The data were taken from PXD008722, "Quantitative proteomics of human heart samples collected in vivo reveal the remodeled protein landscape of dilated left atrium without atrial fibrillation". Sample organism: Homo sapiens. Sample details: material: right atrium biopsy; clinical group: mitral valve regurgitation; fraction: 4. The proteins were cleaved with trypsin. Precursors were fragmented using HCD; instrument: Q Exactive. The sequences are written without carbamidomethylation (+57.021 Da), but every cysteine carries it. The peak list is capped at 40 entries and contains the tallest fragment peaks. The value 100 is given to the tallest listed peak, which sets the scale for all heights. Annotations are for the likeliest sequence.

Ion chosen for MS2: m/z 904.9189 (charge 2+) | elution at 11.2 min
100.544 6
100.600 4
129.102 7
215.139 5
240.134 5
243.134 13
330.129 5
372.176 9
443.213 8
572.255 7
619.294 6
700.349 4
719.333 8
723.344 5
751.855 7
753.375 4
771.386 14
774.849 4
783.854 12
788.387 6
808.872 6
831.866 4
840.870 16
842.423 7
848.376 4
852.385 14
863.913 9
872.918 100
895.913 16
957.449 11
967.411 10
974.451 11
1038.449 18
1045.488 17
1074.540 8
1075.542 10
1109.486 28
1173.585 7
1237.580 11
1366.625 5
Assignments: [(129.102, "y1-H2O"), (215.139, "a2"), (243.134, "b2"), (330.129, "int(EEA)"), (372.176, "b3"), (443.213, "b4"), (572.255, "b5"), (619.294, "y11++"), (700.349, "b6"), (719.333, "y13++"), (723.344, "y6"), (751.855, "y14-CH4SO++"), (753.375, "b7-H2O"), (771.386, "b7"), (774.849, "y14-H2O++"), (783.854, "y14++"), (788.387, "y7-CH4SO"), (831.866, "b15++"), (842.423, "b8"), (848.376, "y15++"), (852.385, "y7"), (872.918, "p-CH4SO++"), (895.913, "p-H2O++"), (957.449, "b9"), (967.411, "y8"), (974.451, "y9-CH4SO"), (1038.449, "y9"), (1045.488, "y10-CH4SO"), (1109.486, "y10"), (1173.585, "y11-CH4SO"), (1237.580, "y11"), (1366.625, "y12")]
Candidate peptides:
- LEEAEKAADESERGM[Oxidation]K (99%)
PTMs: oxidation on M15; Chemical formula: C72H121N21O31S; Monoisotopic mass: 1807.8258 Da; Precursor error: -1.4 ppm; Intensity explained: 85%; Bond coverage: 11 of 15; Neutral mass: 1807.823 Da